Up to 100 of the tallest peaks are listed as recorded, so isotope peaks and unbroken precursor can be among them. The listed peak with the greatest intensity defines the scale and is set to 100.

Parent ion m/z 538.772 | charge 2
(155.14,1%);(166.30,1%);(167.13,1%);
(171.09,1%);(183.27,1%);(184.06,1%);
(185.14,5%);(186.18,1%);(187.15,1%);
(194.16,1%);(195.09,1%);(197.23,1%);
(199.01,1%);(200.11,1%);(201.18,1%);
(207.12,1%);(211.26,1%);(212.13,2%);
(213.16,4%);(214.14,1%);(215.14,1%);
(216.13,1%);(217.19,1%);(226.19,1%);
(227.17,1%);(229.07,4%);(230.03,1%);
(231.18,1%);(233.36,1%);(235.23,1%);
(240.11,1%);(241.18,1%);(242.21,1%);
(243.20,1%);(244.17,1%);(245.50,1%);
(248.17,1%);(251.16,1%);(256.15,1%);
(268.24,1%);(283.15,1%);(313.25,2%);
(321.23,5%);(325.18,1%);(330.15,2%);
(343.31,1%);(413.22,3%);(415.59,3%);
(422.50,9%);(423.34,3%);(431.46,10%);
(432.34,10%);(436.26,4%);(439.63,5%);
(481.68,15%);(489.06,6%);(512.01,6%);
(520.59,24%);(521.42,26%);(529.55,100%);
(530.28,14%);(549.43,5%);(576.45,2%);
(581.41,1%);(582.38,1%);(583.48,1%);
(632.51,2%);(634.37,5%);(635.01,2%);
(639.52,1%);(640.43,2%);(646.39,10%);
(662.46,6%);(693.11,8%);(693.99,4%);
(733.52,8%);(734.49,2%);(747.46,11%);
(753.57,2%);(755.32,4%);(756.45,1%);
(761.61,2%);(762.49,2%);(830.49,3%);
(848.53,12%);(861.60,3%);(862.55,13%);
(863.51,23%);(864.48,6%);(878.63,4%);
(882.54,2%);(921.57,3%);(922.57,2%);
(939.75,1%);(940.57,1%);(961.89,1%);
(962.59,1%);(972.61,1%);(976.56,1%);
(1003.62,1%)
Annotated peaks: 185.14 [y1 +R(+10.01)], 646.39 [y5], 747.46 [y6 +T], 848.53 [y7 +T], 481.68 [y8 2+ +N], 229.07 [b2 +NN], 830.49 [y7-H2O], 212.13 [b2-NH3], 413.22 [b4-H2O], 529.55 [p-H2O 2+]
Ranking:
1) NNTTYNLAR(+10.01) (confident)
Formula: C38[13C]6H71N11[15N]4O16
Theoretical neutral mass: 1075.5286 Da
Matched intensity: 38%
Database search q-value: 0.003
Source protein: site-specific DNA-methyltransferase (adenine-specific) (hsdM, A0A0H3K971)
Position in protein: 317-325
Organism: Staphylococcus aureus
Precursor neutral mass: 1075.529 Da
Stretches of unproven order: Y5-A8

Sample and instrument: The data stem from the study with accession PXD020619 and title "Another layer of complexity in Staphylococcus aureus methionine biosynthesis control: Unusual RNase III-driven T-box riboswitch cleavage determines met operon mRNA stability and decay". The biological material was derived from Staphylococcus aureus subsp. aureus str. Newman. The study examines how a T-box riboswitch and RNase III/RNase J-mediated RNA decay control the methionine biosynthesis operon metICFE-mdh in Staphylococcus aureus. For proteomics, bacteria grown in chemically defined medium without methionine were given methionine and sampled over time, both for label-free protein quantification and for protein half-life determination by a SILAC-style heavy/light arginine and lysine medium switch. Sample details: strain: Newman; material: cells; medium: chemically defined medium without methionine; treatment: methionine addition after methionine deprivation; dose: 10 mM methionine. The digestion used trypsin. Fragment tolerance: 0.5 m/z.